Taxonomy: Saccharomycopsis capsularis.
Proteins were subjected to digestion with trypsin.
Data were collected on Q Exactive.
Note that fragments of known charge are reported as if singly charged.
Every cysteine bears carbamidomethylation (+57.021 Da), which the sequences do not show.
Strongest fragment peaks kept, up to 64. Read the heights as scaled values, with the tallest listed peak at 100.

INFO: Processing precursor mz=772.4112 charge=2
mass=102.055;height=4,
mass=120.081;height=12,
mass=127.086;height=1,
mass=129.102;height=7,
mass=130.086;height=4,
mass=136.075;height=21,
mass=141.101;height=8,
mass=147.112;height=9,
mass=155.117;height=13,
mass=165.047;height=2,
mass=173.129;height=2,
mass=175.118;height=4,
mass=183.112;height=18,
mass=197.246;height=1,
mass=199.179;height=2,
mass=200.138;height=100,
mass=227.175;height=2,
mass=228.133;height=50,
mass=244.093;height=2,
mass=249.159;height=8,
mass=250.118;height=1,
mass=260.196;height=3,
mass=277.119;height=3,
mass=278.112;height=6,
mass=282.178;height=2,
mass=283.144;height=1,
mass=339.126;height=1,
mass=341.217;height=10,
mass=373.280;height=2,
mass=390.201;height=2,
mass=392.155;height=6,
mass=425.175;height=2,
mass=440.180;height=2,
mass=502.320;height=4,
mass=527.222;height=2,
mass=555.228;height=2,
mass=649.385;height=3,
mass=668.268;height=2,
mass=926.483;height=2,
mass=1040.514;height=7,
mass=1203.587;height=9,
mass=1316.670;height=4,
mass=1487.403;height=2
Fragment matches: 147.112 y1+ +K, 260.196 y2+ +I, 373.280 y3+ +L, 502.320 y4+ +E, 649.385 y5+ +F, 926.483 y7+ +NY, 1203.587 y9+ +YN, 1316.670 y10+ +I, 228.133 b2+ +NI, 341.217 b3+ +I, 129.102 y1-H2O+, 130.086 y1-NH3+, 200.138 a2+, 199.179 internal II-CO, 227.175 internal II, 250.118 internal YN-CO, 277.119 internal FE, 278.112 internal YN, 390.201 internal FEL, 392.155 internal YNN, 440.180 internal YFE, 102.055 imm(E), 120.081 imm(F), 136.075 imm(Y)
Call: NIIYNNYFELIK
How sure: very high, 99%
Other candidates: none in contention
PTMs: none
Molecular formula: C74H110N16O20
Calculated mass: 1542.8082 Da
Share of listed intensity explained: 77%
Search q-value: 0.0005
Neutral mass: 1542.808 Da